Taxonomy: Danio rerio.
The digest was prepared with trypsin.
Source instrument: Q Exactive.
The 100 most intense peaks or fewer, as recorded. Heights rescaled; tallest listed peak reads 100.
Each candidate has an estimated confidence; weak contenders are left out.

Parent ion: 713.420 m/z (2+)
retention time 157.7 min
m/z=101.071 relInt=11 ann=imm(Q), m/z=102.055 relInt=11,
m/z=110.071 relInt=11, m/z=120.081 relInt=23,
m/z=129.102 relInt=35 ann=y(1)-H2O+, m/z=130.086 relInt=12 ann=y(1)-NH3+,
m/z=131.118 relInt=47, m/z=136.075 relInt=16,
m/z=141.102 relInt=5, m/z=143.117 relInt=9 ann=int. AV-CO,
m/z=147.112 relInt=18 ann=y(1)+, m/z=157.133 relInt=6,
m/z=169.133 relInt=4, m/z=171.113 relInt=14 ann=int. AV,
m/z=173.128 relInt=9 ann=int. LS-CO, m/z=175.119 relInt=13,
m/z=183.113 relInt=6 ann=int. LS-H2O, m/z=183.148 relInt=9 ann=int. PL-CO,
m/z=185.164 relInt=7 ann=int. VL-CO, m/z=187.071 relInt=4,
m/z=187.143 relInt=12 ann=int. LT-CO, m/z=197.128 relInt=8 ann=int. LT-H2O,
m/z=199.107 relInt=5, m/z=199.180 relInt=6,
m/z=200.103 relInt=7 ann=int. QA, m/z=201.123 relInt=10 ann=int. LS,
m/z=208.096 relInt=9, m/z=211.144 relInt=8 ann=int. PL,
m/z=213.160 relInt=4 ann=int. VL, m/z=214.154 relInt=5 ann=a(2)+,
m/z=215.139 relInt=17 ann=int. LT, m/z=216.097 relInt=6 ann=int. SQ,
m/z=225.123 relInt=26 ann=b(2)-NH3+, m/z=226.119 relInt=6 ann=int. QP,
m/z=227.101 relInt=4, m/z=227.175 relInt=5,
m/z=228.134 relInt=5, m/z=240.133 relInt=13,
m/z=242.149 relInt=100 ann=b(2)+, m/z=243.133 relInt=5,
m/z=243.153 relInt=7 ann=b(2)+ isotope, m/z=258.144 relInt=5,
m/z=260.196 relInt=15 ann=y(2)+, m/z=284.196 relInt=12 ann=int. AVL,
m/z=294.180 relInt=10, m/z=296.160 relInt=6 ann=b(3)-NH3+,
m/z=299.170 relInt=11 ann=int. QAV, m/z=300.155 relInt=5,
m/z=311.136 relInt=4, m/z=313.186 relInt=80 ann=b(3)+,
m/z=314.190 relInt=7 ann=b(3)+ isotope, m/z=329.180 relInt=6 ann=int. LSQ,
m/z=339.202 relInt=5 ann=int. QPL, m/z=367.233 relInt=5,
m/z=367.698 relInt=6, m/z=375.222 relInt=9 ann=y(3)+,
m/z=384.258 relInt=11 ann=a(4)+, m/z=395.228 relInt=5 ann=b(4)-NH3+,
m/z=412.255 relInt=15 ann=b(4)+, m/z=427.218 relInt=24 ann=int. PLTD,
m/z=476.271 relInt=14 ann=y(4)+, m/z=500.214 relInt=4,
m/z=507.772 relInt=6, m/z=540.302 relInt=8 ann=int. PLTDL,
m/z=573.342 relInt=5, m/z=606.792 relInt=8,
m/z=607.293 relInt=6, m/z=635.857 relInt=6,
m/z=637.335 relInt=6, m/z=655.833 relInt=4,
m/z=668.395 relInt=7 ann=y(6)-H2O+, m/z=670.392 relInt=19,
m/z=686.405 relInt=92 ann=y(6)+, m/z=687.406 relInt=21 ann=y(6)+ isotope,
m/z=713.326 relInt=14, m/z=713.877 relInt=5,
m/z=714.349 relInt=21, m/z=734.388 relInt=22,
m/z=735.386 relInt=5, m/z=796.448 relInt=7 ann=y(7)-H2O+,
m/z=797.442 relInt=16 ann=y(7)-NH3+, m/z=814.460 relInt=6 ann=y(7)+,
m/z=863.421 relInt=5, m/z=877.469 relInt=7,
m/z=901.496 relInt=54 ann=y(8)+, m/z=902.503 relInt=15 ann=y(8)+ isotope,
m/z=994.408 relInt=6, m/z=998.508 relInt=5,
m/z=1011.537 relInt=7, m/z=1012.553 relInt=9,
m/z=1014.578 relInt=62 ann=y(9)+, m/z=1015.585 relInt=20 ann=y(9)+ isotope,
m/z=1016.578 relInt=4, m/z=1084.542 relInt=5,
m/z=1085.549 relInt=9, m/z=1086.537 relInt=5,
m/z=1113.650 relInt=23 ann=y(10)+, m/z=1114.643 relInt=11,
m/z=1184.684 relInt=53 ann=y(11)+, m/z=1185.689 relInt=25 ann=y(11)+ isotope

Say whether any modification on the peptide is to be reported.
The answer is no.

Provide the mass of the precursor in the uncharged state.
Result 1424.825 Da; calc: (m/z − 1.00728) × 2.

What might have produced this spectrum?
1. LQAVLSQPLTDLK - almost certain

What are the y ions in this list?
y1, y2, y3, y4, y6, y7, y8, y9, y10 and y11.

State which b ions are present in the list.
b2, b3 and b4.